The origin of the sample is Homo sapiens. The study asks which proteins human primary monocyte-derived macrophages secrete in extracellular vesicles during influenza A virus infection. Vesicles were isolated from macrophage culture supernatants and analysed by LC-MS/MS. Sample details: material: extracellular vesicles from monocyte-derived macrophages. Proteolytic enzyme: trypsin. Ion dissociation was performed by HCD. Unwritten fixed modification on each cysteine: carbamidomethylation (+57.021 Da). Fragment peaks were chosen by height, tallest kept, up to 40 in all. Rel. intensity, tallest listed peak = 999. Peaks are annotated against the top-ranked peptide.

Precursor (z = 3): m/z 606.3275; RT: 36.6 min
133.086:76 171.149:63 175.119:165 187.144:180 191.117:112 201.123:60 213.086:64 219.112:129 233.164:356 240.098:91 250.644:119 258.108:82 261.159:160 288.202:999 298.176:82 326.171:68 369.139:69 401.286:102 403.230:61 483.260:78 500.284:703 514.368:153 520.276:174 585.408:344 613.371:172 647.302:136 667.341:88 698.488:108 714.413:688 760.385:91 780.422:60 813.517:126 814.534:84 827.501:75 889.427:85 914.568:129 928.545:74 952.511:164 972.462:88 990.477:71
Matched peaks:
y1	175.119
y2	288.202
y3	401.286
y4	514.368
y5	585.408
y6	698.488
y7	813.517
y8	914.568
b2	219.112
a2	191.117
Proposed sequence: AFLQGGQ(deam)EATDIALLLR
Confidence in the match: 45%
Other contenders: AFLQ(deam)GGQEATDIALLLR - 35%; AFLQGGQEATDIALLLR isolated at M+1 - 10%
Neutral mass: 1815.961 Da
Probable co-eluting peptide: FLEQELETITIPDLR, 3+, precursor 606.33. Ions: b2 261.159, y3 403.230, y4 500.284, b5 647.302, y6 714.413, b6 760.385, y7 827.501, b7 889.427, y8 928.545, b8 990.477